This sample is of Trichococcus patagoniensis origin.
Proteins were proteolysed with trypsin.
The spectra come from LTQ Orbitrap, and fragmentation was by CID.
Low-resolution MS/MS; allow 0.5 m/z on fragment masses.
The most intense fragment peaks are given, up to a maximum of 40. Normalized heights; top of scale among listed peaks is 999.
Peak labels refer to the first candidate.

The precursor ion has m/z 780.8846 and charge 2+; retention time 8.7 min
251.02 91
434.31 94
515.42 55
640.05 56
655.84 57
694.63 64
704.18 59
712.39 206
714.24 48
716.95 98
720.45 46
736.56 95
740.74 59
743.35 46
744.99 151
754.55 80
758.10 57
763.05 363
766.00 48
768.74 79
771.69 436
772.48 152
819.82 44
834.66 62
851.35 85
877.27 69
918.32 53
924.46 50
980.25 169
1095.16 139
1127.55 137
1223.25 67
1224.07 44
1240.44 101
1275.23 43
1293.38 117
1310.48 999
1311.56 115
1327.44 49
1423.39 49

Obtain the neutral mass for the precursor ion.
1559.755 Da, found by subtracting 1.00728 from the m/z and multiplying the difference by 2.

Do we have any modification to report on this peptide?
No modification to report.

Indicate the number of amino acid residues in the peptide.
14 amino acid residues.

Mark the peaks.
y4: 434.31
y8: 851.35
y9 +E: 980.25
y10 +D: 1095.16
y12 +SK: 1310.48
y13 +I: 1423.39
y13(2+): 712.39
b2 +HI: 251.02
b10: 1127.55
b11 +L: 1240.44
b12 +S: 1327.44
y12-NH3: 1293.38
precursor-H2O(2+): 771.69
y12 13C: 1311.56

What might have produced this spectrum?
HISKDENTSDLSSK, probability 99%

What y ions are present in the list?
y4, y8, y9, y10, y12 and y13.

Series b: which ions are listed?
b2, b10, b11 and b12.